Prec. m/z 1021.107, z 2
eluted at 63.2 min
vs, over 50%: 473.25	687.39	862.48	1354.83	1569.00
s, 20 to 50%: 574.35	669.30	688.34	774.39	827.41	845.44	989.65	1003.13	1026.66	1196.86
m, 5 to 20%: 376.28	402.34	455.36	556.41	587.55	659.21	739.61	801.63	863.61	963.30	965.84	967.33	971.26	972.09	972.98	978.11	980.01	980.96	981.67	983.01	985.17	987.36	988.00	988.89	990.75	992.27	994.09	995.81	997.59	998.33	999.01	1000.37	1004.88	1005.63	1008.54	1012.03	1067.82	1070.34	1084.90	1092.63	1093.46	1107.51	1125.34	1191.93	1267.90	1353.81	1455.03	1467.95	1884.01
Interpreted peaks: 376.28 y1 | 402.34 b2 | 455.36 b3-H2O or y2-H2O | 473.25 b3 or y2 | 556.41 b4-H2O | 574.35 b4 | 587.55 y3 | 687.39 b5 | 774.39 b6 | 801.63 y5 | 827.41 b7-H2O | 845.44 b7 | 997.59 b8-H2O | 1012.03 precursor-H2O++ | 1026.66 y7 | 1196.86 y8 | 1267.90 y9 | 1353.81 b11 | 1354.83 y10 | 1455.03 b12 | 1467.95 y11 | 1569.00 y12
Best candidate: (tmt)-ATATISAK(ac)PQITNPK(tmt)
Confidence in the match: 99%
Modified residues: a TMT 6/10/11-plex tag on the N-terminus, acetylation on K8 and a TMT 6/10/11-plex tag on K15; Chemical formula: C85[13C]8H159N21[15N]2O27; Bonds covered: 11 of 14; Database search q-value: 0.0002; Protein: WW domain-binding protein 11 (WBP11, Q9Y2W2); Organism: Homo sapiens; Observed mass: 2040.199 Da; Stretches of unproven order: A1-T2, P9-Q10, N13-P14

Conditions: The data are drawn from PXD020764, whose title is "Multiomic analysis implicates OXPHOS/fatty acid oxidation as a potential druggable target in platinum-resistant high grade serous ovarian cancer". Source organism: Homo sapiens. Recorded for this sample: material: cells; health: high grade serous ovarian cancer; extract: acetyl-lysine peptide enrichment (acetylome); multiplexed conditions: cell line pairs (platinum-sensitive and resistant), carboplatin 8 h, 24 h or vehicle, plus bridge channel. Enzyme used for proteolysis: trypsin. Fragment spectra were generated by CID and measured on Orbitrap Fusion. Fragment tolerance: 0.5 m/z.